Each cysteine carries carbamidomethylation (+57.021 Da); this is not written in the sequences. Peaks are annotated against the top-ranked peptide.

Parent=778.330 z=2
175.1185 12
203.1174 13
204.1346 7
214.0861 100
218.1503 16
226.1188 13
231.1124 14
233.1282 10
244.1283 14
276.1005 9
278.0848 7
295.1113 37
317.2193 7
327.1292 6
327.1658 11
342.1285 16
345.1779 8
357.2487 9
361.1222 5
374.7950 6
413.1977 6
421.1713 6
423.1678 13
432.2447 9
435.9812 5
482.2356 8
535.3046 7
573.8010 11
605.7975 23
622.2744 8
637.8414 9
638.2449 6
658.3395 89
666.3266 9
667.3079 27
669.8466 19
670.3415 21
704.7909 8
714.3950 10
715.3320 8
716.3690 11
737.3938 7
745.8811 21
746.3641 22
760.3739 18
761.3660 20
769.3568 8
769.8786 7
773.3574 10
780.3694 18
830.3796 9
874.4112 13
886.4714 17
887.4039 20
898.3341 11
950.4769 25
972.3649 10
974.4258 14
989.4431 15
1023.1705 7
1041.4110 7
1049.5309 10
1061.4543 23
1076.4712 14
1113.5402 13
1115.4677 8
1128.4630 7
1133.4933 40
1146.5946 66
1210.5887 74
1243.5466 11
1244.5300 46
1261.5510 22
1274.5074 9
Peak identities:
- y2 +AK, 218.15
- y3 +V, 317.22
- y4 +D, 432.24
- y6 +PE, 658.34
- y7 +D, 773.36
- y8 +T, 874.41
- y9 +D, 989.44
- y10 +S, 1076.47
- y11 +G, 1133.49
- y12 +Q, 1261.55
- y13(2+) +M[Oxidation], 704.79
- b2 +FM[Oxidation], 295.11
- b3 +Q, 423.17
- b8, 898.33
- y11-H2O, 1115.47
- y12-H2O, 1243.55
- y12-NH3, 1244.53
- y12-H2O(2+), 622.27
- b2-CH4SO, 231.11
- b12-CH4SO, 1274.51
- int DPE, 342.13
Best hit: FM[Oxidation]QGSDTDPEDVAK (prob. 99%)
Mods: oxidation on M2
Calculated mass: 1554.6508 Da
Intensity explained: 33%
Bonds covered: 11 of 13
Stretches of unproven order: P9-E10, A13-K14

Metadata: organism=Nicotiana benthamiana. Recorded for this sample: material: leaf; treatment: biotin labelling; extract: streptavidin enrichment of biotinylated proteins. The peptides come from proteins digested with trypsin. The spectra come from Q Exactive, and fragmentation was by HCD.